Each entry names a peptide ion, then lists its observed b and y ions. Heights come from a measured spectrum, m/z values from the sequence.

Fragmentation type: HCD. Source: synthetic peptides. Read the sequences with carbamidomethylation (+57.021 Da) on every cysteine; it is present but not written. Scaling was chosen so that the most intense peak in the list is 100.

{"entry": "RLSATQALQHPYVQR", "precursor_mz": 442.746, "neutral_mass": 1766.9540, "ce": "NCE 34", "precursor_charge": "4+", "ms2": [[175.119, 10, "y1"], [270.192, 6, "b2"], [303.178, 4, "y2"], [331.685, 15, "y5++"], [357.224, 24, "b3"], [400.214, 13, "y6++"], [402.246, 9, "y3"], [428.262, 41, "b4"], [464.243, 2, "y7++"], [485.277, 7, "b9++"], [520.785, 6, "y8++"], [529.309, 17, "b5"], [556.304, 15, "y9++"], [565.309, 14, "y4"], [662.362, 100, "y5"], [728.405, 3, "b7"], [799.421, 24, "y6"], [927.480, 6, "y7"], [1040.564, 2, "y8"]]}

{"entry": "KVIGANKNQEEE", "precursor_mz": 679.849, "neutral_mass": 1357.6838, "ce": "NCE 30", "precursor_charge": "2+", "ms2": [[148.060, 18, "y1"], [228.171, 43, "b2"], [277.103, 7, "y2"], [341.255, 42, "b3"], [469.313, 18, "b5"], [477.280, 8, "b9++"], [541.801, 28, "b10++"], [583.356, 8, "b6"], [606.323, 50, "b11++"], [711.451, 15, "b7"], [776.342, 13, "y6"], [825.494, 8, "b8"], [890.385, 20, "y7"], [953.553, 17, "b9"], [961.422, 12, "y8"], [1018.444, 70, "y9"], [1082.595, 18, "b10"], [1131.528, 100, "y10"], [1230.596, 27, "y11"]]}

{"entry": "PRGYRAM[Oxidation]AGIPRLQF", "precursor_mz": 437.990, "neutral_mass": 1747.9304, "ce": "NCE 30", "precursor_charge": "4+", "ms2": [[166.086, 20, "y1"], [254.161, 10, "b2"], [283.478, 20, "b7+++"], [307.157, 7, "b8+++"], [315.677, 1, "b5++"], [326.164, 3, "b9+++"], [330.695, 5, "y5++"], [424.713, 16, "b7++"], [448.244, 20, "b12+++"], [460.232, 19, "b8++"], [485.938, 6, "b13+++"], [488.743, 100, "b9++"], [528.624, 34, "b14+++"], [545.285, 13, "b10++"], [563.330, 3, "y4"], [660.383, 40, "y5"]]}

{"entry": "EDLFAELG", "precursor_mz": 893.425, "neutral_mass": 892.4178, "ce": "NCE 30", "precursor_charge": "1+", "ms2": [[189.123, 11, "y2"], [245.077, 68, "b2"], [358.161, 100, "b3"], [505.229, 19, "b4"], [576.266, 31, "b5"], [705.309, 26, "b6"]]}